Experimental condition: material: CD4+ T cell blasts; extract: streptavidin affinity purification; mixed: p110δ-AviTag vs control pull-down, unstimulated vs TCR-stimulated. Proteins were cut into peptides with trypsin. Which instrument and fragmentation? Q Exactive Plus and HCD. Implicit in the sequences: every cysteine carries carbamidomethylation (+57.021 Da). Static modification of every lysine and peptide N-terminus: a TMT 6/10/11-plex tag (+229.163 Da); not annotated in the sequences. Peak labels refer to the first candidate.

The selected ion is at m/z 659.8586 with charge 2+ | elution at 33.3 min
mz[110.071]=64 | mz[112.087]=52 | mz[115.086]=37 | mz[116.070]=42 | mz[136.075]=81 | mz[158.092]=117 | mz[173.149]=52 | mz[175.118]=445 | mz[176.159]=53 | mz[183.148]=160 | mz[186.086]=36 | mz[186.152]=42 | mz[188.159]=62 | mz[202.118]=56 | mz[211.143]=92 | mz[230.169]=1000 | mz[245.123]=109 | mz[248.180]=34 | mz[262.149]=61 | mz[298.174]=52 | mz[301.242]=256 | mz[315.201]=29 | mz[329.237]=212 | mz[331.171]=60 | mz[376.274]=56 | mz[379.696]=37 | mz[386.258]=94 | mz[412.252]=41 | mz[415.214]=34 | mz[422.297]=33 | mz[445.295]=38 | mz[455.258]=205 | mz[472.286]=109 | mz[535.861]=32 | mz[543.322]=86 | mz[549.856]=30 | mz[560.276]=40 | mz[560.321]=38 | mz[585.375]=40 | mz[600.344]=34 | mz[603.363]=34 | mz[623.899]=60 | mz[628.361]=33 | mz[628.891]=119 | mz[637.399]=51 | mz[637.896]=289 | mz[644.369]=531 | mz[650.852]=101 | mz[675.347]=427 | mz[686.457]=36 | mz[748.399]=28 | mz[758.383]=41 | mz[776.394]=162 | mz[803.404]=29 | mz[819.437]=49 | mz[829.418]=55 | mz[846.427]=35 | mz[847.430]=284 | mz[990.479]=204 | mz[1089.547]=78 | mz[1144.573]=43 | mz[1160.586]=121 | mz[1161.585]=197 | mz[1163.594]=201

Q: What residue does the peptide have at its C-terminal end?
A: Arginine (R).

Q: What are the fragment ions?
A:
m/z 175.118: y1+ +R
m/z 262.149: y2+ +S
m/z 472.286: y4+ +PL
m/z 543.322: y5+ +A
m/z 644.369: y6+ +T
m/z 846.427: y8+ +SD
m/z 990.479: y10+ +GS
m/z 329.237: b1+ +V
m/z 386.258: b2+ +G
m/z 560.321: b4+ +SS
m/z 675.347: b5+ +D
m/z 776.394: b6+ +T
m/z 847.430: b7+ +A
m/z 158.092: y1-NH3+
m/z 245.123: y2-NH3+
m/z 455.258: y4-NH3+
m/z 758.383: b6-H2O+
m/z 829.418: b7-H2O+
m/z 301.242: a1+
m/z 445.295: a3+
m/z 748.399: a6+
m/z 819.437: a7+
m/z 650.852: p-H2O++
m/z 183.148: internal PL-CO
m/z 211.143: internal PL
m/z 298.174: internal PLS
m/z 112.087: immonium R-NH3
m/z 230.169: whole tag

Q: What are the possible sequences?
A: VGSSDTAPLSR (prob. 99%)

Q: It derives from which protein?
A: Chromodomain-helicase-DNA-binding protein 8 (Chd8, Q09XV5), residues 2047 to 2057.

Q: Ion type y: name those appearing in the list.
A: y1, y2, y4, y5, y6, y8 and y10.

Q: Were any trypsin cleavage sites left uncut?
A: It has none.